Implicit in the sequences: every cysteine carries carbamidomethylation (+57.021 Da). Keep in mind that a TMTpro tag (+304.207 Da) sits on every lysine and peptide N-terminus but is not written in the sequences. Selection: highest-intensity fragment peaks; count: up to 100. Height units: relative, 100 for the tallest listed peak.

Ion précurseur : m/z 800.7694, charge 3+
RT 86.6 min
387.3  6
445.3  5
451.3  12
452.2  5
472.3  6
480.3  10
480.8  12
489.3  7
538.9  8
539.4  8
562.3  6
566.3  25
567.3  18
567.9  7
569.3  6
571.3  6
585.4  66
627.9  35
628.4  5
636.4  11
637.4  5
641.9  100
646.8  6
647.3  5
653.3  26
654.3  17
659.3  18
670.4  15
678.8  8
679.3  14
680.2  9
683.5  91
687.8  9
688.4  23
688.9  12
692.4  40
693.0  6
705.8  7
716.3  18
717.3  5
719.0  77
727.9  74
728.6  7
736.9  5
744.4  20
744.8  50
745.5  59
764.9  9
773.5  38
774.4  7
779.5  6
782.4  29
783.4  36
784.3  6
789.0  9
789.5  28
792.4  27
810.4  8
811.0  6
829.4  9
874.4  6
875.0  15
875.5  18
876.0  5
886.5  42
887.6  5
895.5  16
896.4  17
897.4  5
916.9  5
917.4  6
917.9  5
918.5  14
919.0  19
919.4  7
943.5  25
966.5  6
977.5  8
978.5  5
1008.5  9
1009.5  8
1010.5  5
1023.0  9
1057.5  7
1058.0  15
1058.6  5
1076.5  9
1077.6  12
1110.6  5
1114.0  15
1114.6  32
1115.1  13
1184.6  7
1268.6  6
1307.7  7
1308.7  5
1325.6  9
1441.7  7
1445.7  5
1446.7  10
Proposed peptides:
  TGVSLGSAVGGTTLLESDYIR - fairly high
Precursor error: -0.2 ppm; Intensity explained: 14%; Bond coverage: 10 of 20; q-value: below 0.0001; Source protein: Polyketide beta-ketoacyl synthase (KY5_6669c, A0A291QJI6); Position in protein: 100-120; Taxon: Streptomyces formicae; Precursor neutral mass: 2399.286 Da; Residues the ladder does not order: T1-V3, S4-A8, G10-T13, Y19-I20
Interpreted peaks: 782.4: y6; 653.3: y5; 566.3: y4; 744.4: b5-H2O or b14-H2O++; 895.5: y7; 875.0: b16++; 1114.0: b20++; 918.5: b17++; 451.3: y3; 636.4: y5-NH3; 1076.5: b9; 687.8: b13-H2O++; 1008.5: y8; 977.5: b8; 562.3: b3; 978.5: b8 M+1; 445.3: b2-H2O

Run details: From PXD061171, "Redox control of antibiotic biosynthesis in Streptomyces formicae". Species: Streptomyces formicae. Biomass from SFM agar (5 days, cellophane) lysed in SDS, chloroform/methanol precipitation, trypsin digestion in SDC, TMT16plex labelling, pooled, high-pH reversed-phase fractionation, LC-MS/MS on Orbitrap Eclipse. Conditions of this sample: material: whole-cell biomass; medium: SFM agar; time: 5 days growth. Proteolysis: trypsin. Instrument: Orbitrap Eclipse (fragmentation by CID). MS2 resolution: low (0.5 m/z tolerance).